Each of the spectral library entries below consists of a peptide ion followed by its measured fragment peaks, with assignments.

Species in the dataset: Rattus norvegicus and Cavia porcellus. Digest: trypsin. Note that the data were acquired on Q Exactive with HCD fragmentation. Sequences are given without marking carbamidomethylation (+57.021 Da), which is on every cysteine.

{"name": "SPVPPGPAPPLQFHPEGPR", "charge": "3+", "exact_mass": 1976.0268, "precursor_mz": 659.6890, "ms2": [[143.1183,163],[147.1135,478],[155.0822,399],[157.0974,213,"a2"],[157.1346,347],[158.0928,250,"y1-17"],[159.0923,189],[169.0982,216],[169.1341,250],[173.1289,222],[175.1196,832,"y1"],[183.1134,203],[183.1500,218],[185.0929,288,"b2"],[185.1293,307],[185.1657,512],[187.1444,160],[197.1291,465],[199.1814,178],[200.1042,231],[200.1399,177],[201.1246,404],[211.1451,161],[213.1608,263],[215.1402,237],[216.0984,190],[227.1039,185],[228.1354,225],[240.1359,158],[242.1505,179],[243.1349,162],[252.1348,159,"internal-PPG"],[260.1974,177],[266.1518,239,"b3-18"],[272.1688,193,"y2"],[284.1619,194,"b3"],[285.1935,166],[295.1787,176],[303.1783,451],[323.1732,238,"internal-PGPA"],[329.1938,408,"y3"],[392.2296,196],[420.2285,303,"internal-PPGPA"],[425.5616,286],[517.2742,206,"b6-18"],[555.2905,913,"y5"],[565.2985,253,"y16(3+)"],[589.3104,277,"y10(2+)"],[604.3426,250],[637.8376,943,"y11(2+)"],[638.3397,1000,"y11(2+) iso1"],[692.3538,284,"y6"],[719.3711,221],[839.4259,301,"y7"],[847.4487,275,"y16(2+)"],[866.4424,281],[893.4719,159],[910.5376,169],[937.4748,245],[1007.5212,205],[1038.5251,224],[1109.5674,349],[1177.6172,212,"y10"],[1274.6628,313,"y11"]]}
Confidence: confident, 99%

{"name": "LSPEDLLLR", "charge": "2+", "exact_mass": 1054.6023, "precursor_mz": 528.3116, "ms2": [[74.0608,24],[84.0451,78,"immonium E-18"],[84.0815,148],[86.0971,1000,"immonium L/I"],[91.0548,21],[101.0715,40],[102.0556,66,"immonium E"],[110.0719,131],[112.0875,24,"immonium R-17"],[120.0813,366],[129.1028,177],[130.0658,25],[130.0868,77],[136.0762,326],[141.1028,25],[143.1183,51],[147.1133,86],[155.1186,24],[157.1340,66],[158.0930,46,"y1-17"],[159.0925,53],[169.0976,22],[171.1133,27],[171.1497,91],[173.1291,124,"a2"],[175.1196,192,"y1"],[183.1498,40],[185.1293,37],[185.1652,31],[187.1449,29],[197.1291,25],[199.1084,128],[199.1448,44],[199.1812,66],[201.1242,80,"b2"],[207.1130,25],[211.1446,37],[215.1398,31],[227.1032,94],[227.1758,31],[228.1350,39],[229.1178,26],[233.1653,22],[235.1064,29],[244.1662,23],[249.1615,28],[258.1452,37],[271.1774,26,"y2-17"],[288.2039,35,"y2"],[292.1605,30],[299.1398,37],[305.1609,22],[306.1578,26],[327.1352,22],[342.1312,46,"internal-PED"],[347.1946,33],[379.6930,24],[401.2878,31,"y3"],[428.2522,52,"y7(2+)"],[514.3727,85,"y4"],[532.3261,49],[629.4008,113,"y5"],[758.4479,86,"y6"],[855.4979,33,"y7"]]}
Confidence: confident, 99%